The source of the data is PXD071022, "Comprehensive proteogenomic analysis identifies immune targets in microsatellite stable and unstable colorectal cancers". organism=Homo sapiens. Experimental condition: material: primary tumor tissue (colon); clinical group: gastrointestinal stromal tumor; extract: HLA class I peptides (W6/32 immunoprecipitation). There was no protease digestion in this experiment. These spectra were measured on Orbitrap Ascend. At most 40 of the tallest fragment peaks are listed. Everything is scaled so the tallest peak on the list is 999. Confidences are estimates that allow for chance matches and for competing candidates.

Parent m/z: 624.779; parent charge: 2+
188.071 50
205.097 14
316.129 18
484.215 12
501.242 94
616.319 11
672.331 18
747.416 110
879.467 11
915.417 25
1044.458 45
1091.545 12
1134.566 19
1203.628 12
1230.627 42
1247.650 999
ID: KQDSNVNEEW
Confidence in the match: probable
Chemical formula: C52H77N15O21
Monoisotopic mass: 1247.5418 Da
Cleavages seen: 3 of 9
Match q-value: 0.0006
Source protein: Phosphoinositide 3-kinase regulatory subunit 4 (PIK3R4, Q99570)
Residues: 850-859
Protein's organism: Homo sapiens
Neutral mass: 1247.543 Da
Residues the ladder does not order: K1-V6, N7-E8
Fragment assignments: y1+ at 205.10, y2-H2O+ at 316.13, b6+ at 672.33, b8+ at 915.42, b9+ at 1044.46